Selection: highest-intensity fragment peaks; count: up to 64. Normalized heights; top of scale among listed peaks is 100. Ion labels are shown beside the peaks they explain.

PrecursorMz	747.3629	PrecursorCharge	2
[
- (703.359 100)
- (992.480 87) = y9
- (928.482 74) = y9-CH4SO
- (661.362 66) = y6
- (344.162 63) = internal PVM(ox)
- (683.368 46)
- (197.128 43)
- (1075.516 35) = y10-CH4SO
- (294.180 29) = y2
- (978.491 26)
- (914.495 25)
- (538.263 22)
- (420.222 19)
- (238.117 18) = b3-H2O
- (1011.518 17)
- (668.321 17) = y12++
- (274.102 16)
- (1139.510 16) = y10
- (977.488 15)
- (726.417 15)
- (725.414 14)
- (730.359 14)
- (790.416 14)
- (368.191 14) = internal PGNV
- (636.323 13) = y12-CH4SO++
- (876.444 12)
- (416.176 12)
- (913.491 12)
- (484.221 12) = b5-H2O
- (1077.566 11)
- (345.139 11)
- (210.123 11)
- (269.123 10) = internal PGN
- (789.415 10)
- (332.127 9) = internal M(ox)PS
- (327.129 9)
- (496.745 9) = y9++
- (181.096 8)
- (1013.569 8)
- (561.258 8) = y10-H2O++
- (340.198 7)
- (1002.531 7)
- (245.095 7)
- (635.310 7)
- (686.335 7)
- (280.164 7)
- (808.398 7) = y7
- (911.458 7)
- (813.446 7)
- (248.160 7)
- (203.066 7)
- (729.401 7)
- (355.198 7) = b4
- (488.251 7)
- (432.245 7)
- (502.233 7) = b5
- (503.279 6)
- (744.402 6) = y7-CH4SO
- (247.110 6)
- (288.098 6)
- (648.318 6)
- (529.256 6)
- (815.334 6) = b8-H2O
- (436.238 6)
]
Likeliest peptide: GTPVM(ox)PSM(ox)PGNVFK
Confidence in the match: very likely
Not ruled out: none
PTMs: oxidation on M5 and oxidation on M8 | Calculated monoisotopic mass: 1492.7054 Da | Precursor mass error: +3.9 ppm | Matched intensity: 45% | Bonds covered: 6 of 13 | Protein match: Oxaloacetate decarboxylase, alpha subunit (oadA, Q8KE56) | Location: 558-571 | Protein's organism: Chlorobaculum tepidum | Order taken from the database: G1-T2, P3-V4, P6-S7, P9-V12, F13-K14
Apparently also in the isolation window: AASDAVTSPLM(ox)EGVK (2+), giving 345.139 = b4, 416.176 = b5, 432.245 = y4, 789.415 = y7, 876.444 = y8, 977.488 = y9

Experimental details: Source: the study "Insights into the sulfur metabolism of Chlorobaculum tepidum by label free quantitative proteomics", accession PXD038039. Derived from Chlorobaculum tepidum TLS. Sample conditions: material: whole cell lysate; time: 40 hours post incubation. Protease: trypsin. Note that fragmentation was by HCD.